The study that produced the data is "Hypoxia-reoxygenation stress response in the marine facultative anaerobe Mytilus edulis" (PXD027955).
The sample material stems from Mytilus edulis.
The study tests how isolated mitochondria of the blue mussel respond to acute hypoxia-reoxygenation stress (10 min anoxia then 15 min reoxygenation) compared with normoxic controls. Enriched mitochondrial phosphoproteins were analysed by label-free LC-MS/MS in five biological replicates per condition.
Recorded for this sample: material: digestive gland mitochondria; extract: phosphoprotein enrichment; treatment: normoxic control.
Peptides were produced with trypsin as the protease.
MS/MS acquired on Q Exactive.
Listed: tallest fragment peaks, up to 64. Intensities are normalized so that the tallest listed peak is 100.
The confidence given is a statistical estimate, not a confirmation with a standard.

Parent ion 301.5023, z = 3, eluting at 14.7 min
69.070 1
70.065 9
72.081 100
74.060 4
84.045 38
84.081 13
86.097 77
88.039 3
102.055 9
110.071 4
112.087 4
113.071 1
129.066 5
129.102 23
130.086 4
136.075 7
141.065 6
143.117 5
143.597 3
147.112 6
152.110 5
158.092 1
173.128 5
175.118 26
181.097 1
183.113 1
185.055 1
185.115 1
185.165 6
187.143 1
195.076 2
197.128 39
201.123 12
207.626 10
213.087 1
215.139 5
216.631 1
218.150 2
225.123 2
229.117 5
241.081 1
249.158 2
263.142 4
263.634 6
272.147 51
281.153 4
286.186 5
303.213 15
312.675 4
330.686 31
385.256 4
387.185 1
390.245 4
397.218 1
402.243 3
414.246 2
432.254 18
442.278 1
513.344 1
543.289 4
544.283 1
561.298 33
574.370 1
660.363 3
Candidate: ELVEEKR, 0.85; alternatively none of these, 0.15
Molecular formula: C38H67N11O14; Monoisotopic mass: 901.4869 Da; Cleavages seen: 5 of 6; Measured neutral mass: 901.485 Da; Order not shown by the fragments: E1-L2
Identified fragments: 72.081 (immonium V); 84.045 (immonium E-H2O); 84.081 (immonium K-NH3); 86.097 (immonium L/I); 102.055 (a1); 112.087 (immonium R-NH3); 143.597 (y2-NH3 2+); 152.110 (y2 2+); 158.092 (y1-NH3); 175.118 (y1); 201.123 (VE-CO internal); 207.626 (y3-H2O 2+); 215.139 (a2); 216.631 (y3 2+); 225.123 (b2-H2O); 229.117 (VE internal); 272.147 (y4-H2O 2+); 281.153 (y4 2+); 286.186 (y2-NH3); 303.213 (y2); 330.686 (y5 2+); 387.185 (EEK internal); 414.246 (y3-H2O); 432.254 (y3); 543.289 (y4-H2O); 561.298 (y4); 660.363 (y5)